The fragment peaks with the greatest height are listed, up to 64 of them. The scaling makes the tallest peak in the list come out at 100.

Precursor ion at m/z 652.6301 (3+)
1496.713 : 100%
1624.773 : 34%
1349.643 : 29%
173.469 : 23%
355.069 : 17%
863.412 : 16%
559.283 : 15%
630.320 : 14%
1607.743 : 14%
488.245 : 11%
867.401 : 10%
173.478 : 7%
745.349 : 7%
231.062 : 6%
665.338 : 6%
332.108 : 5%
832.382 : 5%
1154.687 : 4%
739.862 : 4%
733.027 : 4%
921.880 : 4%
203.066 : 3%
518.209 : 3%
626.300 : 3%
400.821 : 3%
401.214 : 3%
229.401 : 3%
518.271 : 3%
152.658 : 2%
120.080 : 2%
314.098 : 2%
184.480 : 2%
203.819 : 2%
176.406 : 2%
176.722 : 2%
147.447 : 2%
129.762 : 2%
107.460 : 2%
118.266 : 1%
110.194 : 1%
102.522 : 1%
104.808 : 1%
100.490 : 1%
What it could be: {"DDTQFVRFDSDAASPRE": 0.99}
Chemical formula: C82H122N24O32
Monoisotopic mass: 1954.8657 Da
Mass error: +1.4 ppm
Intensity explained: 71%
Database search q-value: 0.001
Species: Homo sapiens
Explained peaks:
401.214  y3 +PRE
488.245  y4 +S
559.283  y5 +A
630.320  y6 +A
745.349  y7 +D
832.382  y8 +S
1349.643  y12
1496.713  y13 +F
1624.773  y14 +Q
863.412  y15(2+) +T
231.062  b2 +DD
332.108  b3 +T
739.862  y13-H2O(2+)
1607.743  y14-NH3
314.098  b3-H2O
203.066  a2
518.271  internal VRFD
120.080  Imm-F

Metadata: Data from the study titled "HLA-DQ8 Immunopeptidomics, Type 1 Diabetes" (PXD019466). The biological source of the sample is Homo sapiens. Recorded for this sample: material: B lymphoblastoid cells (EBV-transformed), HLA-DQ8 immunopurified peptides; extract: anti-HLA-DQ immunoaffinity, acid elution. The peptides under study were measured in the absence of a protease digestion step. Instrument of acquisition: Orbitrap Fusion.